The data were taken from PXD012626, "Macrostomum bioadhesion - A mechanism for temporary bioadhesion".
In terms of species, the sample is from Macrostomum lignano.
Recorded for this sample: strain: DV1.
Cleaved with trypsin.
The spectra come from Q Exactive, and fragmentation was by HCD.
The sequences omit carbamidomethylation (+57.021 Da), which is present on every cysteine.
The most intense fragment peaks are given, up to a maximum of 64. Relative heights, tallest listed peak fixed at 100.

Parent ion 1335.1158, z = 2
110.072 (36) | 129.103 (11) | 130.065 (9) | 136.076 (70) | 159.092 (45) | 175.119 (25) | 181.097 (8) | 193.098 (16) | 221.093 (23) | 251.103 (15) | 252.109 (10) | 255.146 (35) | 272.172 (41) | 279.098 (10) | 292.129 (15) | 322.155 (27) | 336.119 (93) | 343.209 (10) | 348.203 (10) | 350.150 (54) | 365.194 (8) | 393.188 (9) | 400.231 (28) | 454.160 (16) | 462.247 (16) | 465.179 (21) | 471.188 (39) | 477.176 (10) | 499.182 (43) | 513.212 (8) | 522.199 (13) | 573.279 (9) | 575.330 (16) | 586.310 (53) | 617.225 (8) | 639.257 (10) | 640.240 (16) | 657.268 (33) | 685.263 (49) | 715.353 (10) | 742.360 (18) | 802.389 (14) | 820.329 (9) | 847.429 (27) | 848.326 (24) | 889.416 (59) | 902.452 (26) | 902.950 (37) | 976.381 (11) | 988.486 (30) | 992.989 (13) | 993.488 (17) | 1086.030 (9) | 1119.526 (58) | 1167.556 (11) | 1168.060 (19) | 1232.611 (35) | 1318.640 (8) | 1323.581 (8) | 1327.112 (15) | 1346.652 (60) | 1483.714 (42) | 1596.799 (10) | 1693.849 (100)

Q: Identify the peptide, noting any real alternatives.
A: GYDYWYQPLHNIMVSSEWGAPR
Match confidence: confident
Other candidates: n/a

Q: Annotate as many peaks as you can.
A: 1693.849: y15 | 336.119: b3 | 136.076: Imm-Y | 1346.652: y12 | 889.416: y8 | 1119.526: y10 | 350.150: YW internal | 586.310: y5 | 685.263: b5 | 159.092: Imm-W | 499.182: b4 | 1483.714: y13 | 272.172: y2 | 471.188: a4 | 902.950: y16-NH3++ | 110.072: Imm-H | 255.146: y2-NH3 | 1232.611: y11 | 657.268: a5 | 988.486: y9 | 400.231: y4 | 322.155: YW-CO internal | 847.429: y15++ | 902.452: y16-H2O++ | 175.119: y1 | 848.326: b6 | 221.093: b2 | 465.179: DYW internal | 1168.060: y19++ 13C | 742.360: y13++ | 993.488: y17++ 13C | 575.330: PLHNI internal | 193.098: a2 | 462.247: PLHN internal | 251.103: YD-CO internal | 292.129: YQ internal | 802.389: y7 | 992.989: y17++ | 1167.556: y19++ | 976.381: b7 | 1596.799: y14 | 348.203: PLH internal | 252.109: HN internal | 715.353: y6 | 279.098: YD internal | 343.209: y3 | 820.329: a6 | 1086.030: y18++ | 365.194: LHN internal | 1323.581: b10 | 513.212: YWY internal